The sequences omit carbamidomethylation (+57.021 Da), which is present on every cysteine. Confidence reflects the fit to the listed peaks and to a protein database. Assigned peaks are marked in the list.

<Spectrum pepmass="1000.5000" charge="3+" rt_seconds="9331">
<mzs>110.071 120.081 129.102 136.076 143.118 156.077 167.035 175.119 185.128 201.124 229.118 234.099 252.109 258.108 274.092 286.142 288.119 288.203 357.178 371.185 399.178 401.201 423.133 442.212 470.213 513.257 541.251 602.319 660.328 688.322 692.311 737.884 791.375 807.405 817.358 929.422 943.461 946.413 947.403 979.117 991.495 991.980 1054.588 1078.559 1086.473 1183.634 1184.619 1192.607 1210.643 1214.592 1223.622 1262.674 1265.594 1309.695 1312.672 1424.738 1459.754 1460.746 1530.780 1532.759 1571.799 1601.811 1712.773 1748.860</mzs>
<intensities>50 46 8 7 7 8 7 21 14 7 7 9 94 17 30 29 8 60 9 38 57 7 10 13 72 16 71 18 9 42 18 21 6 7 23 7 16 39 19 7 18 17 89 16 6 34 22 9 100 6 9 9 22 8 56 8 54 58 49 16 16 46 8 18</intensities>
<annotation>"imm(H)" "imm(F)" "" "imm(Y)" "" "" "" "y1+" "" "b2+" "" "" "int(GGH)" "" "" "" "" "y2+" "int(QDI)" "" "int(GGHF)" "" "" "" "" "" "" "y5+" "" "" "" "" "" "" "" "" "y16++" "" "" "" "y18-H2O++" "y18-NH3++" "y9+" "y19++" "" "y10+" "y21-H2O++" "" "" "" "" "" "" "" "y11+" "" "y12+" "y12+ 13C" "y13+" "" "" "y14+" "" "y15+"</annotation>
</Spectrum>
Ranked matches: {"ISYSYMVRGGHFAAFEEPELLAQDIR": "99%"}
Modified residues: none
Formula: C136H203N35O40S
Error: +4.5 ppm
Intensity explained: 52%
Bonds covered: 13 of 25
Protein's organism: Homo sapiens

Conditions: Species sampled: Homo sapiens. Sample details: material: formalin-fixed paraffin-embedded tumor tissue; clinical group: diffuse large B-cell lymphoma; mixed: patient tumor and super-SILAC cell line standard; extract: tryptic peptides, strong anion exchange fractionation. The data were collected using HCD fragmentation.